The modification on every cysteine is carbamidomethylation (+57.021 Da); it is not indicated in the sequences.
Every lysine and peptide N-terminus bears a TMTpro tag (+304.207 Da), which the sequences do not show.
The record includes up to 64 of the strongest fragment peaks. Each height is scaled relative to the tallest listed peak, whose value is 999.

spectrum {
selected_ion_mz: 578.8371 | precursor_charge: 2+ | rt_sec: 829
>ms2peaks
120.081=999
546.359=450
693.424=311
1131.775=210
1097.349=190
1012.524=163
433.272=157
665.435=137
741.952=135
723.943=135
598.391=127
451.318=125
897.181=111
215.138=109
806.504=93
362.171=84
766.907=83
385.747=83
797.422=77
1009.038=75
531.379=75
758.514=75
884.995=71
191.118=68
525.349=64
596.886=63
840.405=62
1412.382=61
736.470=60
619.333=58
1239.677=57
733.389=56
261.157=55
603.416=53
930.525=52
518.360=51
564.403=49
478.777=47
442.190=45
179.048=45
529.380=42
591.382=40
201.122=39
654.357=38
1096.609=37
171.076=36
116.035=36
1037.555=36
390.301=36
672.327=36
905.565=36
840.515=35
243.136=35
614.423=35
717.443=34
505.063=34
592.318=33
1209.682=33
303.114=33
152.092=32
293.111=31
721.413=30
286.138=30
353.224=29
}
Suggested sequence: QLFLAFN
Reliability: 0.75
Labelled peaks:
ion	m/z
b1	433.272
b2	546.359
b3	693.424
b4	806.504
y1-NH3	116.035
a2	518.360
a3	665.435
immonium F	120.081

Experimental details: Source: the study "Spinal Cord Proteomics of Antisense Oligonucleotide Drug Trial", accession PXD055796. Sample source (organism): Homo sapiens. Recorded for this sample: run type: fraction series; material: spinal cord tissue; extract: high-pH reversed-phase peptide fraction; fraction: 23. Digested with trypsin. Mass spectrometer Orbitrap Astral, fragmentation HCD.